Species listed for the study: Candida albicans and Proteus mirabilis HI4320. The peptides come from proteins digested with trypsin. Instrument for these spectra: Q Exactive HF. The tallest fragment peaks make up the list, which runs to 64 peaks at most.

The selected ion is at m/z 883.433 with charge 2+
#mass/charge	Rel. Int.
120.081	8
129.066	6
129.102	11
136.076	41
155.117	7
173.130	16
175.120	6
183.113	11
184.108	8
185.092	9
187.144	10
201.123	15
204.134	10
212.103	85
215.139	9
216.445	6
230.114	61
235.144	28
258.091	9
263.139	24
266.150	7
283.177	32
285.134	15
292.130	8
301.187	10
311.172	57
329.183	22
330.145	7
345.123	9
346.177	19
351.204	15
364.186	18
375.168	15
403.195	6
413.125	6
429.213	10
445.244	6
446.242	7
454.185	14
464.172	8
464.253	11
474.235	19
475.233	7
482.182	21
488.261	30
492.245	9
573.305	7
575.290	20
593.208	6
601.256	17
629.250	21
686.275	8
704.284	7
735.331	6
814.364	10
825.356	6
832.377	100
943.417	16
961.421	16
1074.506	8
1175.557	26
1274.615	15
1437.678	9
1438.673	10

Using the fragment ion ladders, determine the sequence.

Precursor m/z = 883.433, charge = 2+, neutral mass = 1764.851 Da.

y series, read from the C-terminus, starting from water plus a proton (19.018):
y2 204.134: +185.116 = a gap that could be G + K
y3 351.204: +147.070 = F
y4 488.261: +137.057 = H
y5 575.290: +87.029 = S
y6 735.331: +160.041 = C(+57.02)
y7 832.377: +97.046 = P
y8 961.421: +129.044 = E
y9 1074.506: +113.085 = L/I
y10 1175.557: +101.051 = T
y11 1274.615: +99.058 = V
y12 1437.678: +163.063 = Y
Delta mass, final y ion to intact peptide (MH+): 328.18 = an unassigned stretch

Start at 1.007 (a proton) and follow the b series from the N-terminus:
b 129.066: +128.059 = a gap that could be Q, or A + G
b 230.114: +101.048 = T
b 329.183: +99.069 = V
b 492.245: +163.062 = Y

What the steps support is <gap 128.059>TVYVTLEPC[Carbamidomethyl]SHF<gap 185.116>; they leave the rest open. L is written for L/I.

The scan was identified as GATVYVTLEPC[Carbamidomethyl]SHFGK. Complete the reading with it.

128.059 = GA (calculated 128.059)
185.116 = GK (calculated 185.116)
The whole peptide comes to 1764.851 Da, against 1764.851 measured.

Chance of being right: 99%
Ions assigned:
- imm. F, 120.081
- b2, 129.066
- y1-H2O, 129.102
- imm. Y, 136.076
- int(TV-CO), 173.130
- int(TV-H2O), 183.113
- int(TL-CO), 187.144
- int(TV), 201.123
- y2, 204.134
- b3-H2O, 212.103
- int(TL), 215.139
- b3, 230.114
- int(VY-CO), 235.144
- int(PC[Carbamidomethyl]), 258.091
- int(VY), 263.139
- int(HF), 285.134
- a4, 301.187
- b4-H2O, 311.172
- b4, 329.183
- int(PC[Carbamidomethyl]S), 345.123
- int(TVY-H2O), 346.177
- y3, 351.204
- int(TVY), 364.186
- a5, 464.253
- b5-H2O, 474.235
- int(PC[Carbamidomethyl]SH), 482.182
- y4, 488.261
- b5, 492.245
- b6-H2O, 573.305
- y5, 575.290
- int(PC[Carbamidomethyl]SHF), 629.250
- int(PC[Carbamidomethyl]SHFG), 686.275
- y6, 735.331
- y7-H2O, 814.364
- y7, 832.377
- y8-H2O, 943.417
- y8, 961.421
- y9, 1074.506
- y10, 1175.557
- y11, 1274.615
- y12, 1437.678
- y12 13C, 1438.673